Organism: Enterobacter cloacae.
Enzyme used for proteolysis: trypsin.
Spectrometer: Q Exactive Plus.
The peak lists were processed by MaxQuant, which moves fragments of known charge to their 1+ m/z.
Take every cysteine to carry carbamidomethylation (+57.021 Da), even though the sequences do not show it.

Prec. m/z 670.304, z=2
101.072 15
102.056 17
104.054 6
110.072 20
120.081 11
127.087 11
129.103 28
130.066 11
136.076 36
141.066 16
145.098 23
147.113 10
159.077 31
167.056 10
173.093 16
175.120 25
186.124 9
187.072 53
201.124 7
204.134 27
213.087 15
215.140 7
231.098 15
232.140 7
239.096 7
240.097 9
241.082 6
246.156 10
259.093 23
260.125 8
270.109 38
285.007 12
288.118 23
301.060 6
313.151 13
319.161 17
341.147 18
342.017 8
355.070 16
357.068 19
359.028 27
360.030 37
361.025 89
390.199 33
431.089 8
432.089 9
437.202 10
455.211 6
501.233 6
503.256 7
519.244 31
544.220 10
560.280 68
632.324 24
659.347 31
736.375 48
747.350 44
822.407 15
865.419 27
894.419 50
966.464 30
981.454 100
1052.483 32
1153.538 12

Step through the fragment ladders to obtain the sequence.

The neutral mass calculated from the precursor m/z 670.304 and charge 2+ is 1338.593 Da.

y-ion series, C-terminus onward, starting at 19.018 (water plus a proton):
y1 147.113: +128.095 = K
y2 204.134: +57.021 = G
y3 319.161: +115.027 = D
y4 390.199: +71.038 = A
y5 519.244: +129.045 = E
y6 632.324: +113.080 = L/I
y7 747.350: +115.026 = D
y8 894.419: +147.069 = F
y9 981.454: +87.035 = S
y10 1052.483: +71.029 = A
y11 1153.538: +101.055 = T
Interval from the last y ion to the full peptide (MH+): 186.06 = a gap that fits W, or A + D, or E + G (order open)

b series from the N-terminal end, starting value H+ (1.007):
b? 187.072: +186.065 = a gap that fits W, or A + D, or E + G (order open)
b? 288.118: +101.046 = T

What the steps support is <gap 186.065>TASFDLEADGK; they leave the rest open. Read L as L or I.

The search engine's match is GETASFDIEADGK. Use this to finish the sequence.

186.065 Da is GE, whose residues add up to 186.064.
Peptide mass: 1338.594 Da (calculated).

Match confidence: 99%
Peak assignments:
* 147.113 = y1
* 204.134 = y2
* 319.161 = y3
* 390.199 = y4
* 519.244 = y5
* 632.324 = y6
* 747.350 = y7
* 894.419 = y8
* 981.454 = y9
* 1052.483 = y10
* 1153.538 = y11
* 187.072 = b2
* 288.118 = b3
* 129.103 = y1-H2O
* 186.124 = y2-H2O
* 501.233 = y5-H2O
* 270.109 = b3-H2O
* 341.147 = b4-H2O
* 159.077 = a2
* 260.125 = a3
* 145.098 = int(TA-CO)
* 173.093 = int(TA)
* 213.087 = int(ET-H2O)
* 231.098 = int(ET)
* 102.056 = imm. E
* 120.081 = imm. F